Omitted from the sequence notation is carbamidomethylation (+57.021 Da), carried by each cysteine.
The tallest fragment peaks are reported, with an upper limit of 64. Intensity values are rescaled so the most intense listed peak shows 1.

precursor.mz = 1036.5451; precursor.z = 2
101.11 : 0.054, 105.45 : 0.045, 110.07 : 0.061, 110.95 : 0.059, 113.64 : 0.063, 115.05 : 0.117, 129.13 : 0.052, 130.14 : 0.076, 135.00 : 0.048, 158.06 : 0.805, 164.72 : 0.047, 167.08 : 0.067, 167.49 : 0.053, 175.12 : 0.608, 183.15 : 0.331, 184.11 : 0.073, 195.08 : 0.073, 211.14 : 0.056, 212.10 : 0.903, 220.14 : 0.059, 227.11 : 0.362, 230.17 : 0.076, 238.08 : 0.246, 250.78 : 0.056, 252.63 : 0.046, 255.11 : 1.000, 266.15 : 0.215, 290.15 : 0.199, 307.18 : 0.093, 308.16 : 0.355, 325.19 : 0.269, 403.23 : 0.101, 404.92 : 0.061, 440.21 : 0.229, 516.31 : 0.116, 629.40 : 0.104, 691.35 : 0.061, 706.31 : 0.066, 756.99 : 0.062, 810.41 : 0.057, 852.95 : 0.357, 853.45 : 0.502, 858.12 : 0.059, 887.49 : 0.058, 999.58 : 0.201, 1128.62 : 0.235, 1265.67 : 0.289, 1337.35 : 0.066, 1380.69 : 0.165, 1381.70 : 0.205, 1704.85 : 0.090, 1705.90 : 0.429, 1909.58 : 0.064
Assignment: (carb)-NPLPNIDHELQELLIDR
Reliability: secure
From protein: RNA-binding protein NOB1 (NOB1, Q9ULX3)
Location: 162-178
Organism: Homo sapiens
Observed mass: 2071.076 Da
Residues the ladder does not order: P4-D7, L10-E12
Ion assignments:
y1	175.12
y2	290.15
y3	403.23
y4	516.31
y5	629.40
y8	999.58
y9	1128.62
y10	1265.67
y14^2+	852.95
b1	158.06
b2	255.11
b2-NH3	238.08
a2	227.11
internal PL-CO	183.15
internal PN-CO	184.11
internal PL	211.14
internal PN	212.10
internal LPN	325.19
internal PNID	440.21
internal PNIDHE	706.31
immonium H	110.07
y14^2+ M+1	853.45

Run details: Sample organism: Homo sapiens. Peptides were produced with trypsin as the protease. These are HCD spectra.